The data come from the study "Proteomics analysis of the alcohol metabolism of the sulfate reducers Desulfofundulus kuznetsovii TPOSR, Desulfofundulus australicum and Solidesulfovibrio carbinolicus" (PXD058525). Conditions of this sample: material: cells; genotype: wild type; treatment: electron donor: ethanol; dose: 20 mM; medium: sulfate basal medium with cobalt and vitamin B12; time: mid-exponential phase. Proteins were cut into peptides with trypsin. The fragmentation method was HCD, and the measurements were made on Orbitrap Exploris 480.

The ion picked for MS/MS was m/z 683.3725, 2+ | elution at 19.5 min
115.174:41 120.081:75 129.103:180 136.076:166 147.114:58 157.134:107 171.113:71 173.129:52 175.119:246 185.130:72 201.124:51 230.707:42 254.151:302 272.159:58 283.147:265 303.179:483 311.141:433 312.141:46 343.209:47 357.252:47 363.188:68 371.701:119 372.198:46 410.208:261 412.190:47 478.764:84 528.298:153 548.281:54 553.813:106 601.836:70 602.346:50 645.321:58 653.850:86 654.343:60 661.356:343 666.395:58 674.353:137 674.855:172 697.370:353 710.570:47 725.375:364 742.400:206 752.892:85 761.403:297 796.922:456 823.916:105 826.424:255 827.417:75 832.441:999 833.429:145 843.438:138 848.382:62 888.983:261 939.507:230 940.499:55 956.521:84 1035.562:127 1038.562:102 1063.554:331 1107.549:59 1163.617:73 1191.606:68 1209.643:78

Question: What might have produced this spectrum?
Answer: YFVLTPGREQR - 0.99

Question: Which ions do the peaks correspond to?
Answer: imm(F) (120.081); imm(Y) (136.076); y1 (175.119); a2 (283.147); y2 (303.179); b2 (311.141); y6-NH3(2+) (363.188); y6(2+) (371.701); b3 (410.208); y8(2+) (478.764); y9(2+) (528.298); y10(2+) (601.836); prec-H2O(2+) (674.353); prec-NH3(2+) (674.855); y6-NH3 (725.375); y6 (742.400); y7-NH3 (826.424); y7 (843.438); y8-NH3 (939.507); y8 (956.521); a9 (1035.562); y9-NH3 (1038.562); b9 (1063.554); a10 (1163.617); b10 (1191.606)

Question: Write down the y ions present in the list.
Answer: y1, y2, y6, y7, y8, y9 and y10.